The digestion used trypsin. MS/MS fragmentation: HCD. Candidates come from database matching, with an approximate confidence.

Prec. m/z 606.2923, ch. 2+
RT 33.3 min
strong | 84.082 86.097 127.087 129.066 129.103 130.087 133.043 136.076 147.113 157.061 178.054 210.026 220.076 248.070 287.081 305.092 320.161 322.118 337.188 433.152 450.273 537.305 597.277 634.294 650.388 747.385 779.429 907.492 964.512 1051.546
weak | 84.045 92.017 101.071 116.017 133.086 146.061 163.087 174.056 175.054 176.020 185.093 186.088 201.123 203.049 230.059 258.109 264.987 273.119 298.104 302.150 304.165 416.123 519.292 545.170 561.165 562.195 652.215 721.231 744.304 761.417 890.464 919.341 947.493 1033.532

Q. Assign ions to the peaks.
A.
964.512 y8
133.043 a1
220.076 a2
537.305 y4
337.188 y2
248.070 b2
147.113 y1
86.097 imm. L/I
779.429 y6
650.388 y5
1051.546 y9
320.161 y2-NH3
129.103 y1-H2O
305.092 b3
450.273 y3
84.082 imm. K-NH3
130.087 y1-NH3
433.152 b4
287.081 b3-H2O
907.492 y7
744.304 b7-H2O
545.170 b5-NH3
890.464 y7-NH3
562.195 b5
947.493 y8-NH3
186.088 internal GQ
416.123 b4-NH3
201.123 internal LS
101.071 imm. Q
84.045 imm. E-H2O
230.059 b2-H2O
273.119 internal SGQ
761.417 y6-H2O
519.292 y4-H2O
1033.532 y9-H2O
258.109 internal QE
304.165 internal LW[+3.9949]

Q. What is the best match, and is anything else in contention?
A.
- C[+57.0215]SGQELSLW[+3.9949]K (confidence 90%)

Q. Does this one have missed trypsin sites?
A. None were missed.

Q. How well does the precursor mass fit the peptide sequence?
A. +4.0 ppm, based on a calculated m/z of 606.2899.

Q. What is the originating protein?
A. Lysyl oxidase homolog 3 (LOXL3, P58215), residues 376 to 385.

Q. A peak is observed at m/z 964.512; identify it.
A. Ion: y8. m/z: 964.512. Corresponds to the last 8 residues (GQELSLWK), charge 1+.